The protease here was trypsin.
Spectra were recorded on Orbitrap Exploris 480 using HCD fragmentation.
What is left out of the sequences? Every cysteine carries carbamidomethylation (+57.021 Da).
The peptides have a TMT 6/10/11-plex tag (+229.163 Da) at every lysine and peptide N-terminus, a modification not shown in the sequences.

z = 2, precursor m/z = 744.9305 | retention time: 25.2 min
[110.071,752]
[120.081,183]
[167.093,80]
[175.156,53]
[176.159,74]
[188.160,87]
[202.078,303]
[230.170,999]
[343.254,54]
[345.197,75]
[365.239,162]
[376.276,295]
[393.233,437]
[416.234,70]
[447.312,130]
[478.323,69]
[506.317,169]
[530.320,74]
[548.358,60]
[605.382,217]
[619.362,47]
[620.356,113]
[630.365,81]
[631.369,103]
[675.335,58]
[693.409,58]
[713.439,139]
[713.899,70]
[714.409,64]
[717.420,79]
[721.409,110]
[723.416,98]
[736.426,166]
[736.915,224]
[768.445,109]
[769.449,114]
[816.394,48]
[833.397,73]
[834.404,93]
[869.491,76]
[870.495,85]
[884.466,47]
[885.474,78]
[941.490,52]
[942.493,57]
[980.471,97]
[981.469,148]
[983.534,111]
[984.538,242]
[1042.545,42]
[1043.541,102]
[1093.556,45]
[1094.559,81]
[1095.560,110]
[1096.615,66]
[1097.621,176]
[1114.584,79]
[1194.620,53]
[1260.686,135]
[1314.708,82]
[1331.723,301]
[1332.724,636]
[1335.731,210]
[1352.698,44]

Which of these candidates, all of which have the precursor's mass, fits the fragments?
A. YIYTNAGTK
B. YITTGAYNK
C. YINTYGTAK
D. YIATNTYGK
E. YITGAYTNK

Candidate C. Matching b and y ions: 7 for A, 5 for B, 15 for C, 5 for D and 5 for E.

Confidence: highly likely
Peak labels: y1 376.276; y2 447.312; y3 548.358; y4 605.382; y5 768.445; y6 869.491; y7 983.534; y8 1096.615; b1 393.233; b2 506.317; b3 620.356; b4 721.409; b5 884.466; b6 941.490; b7 1042.545; b8-H2O 1095.560; a1 365.239; a2 478.323; a4 693.409; intact tag 230.170; b6+i 942.493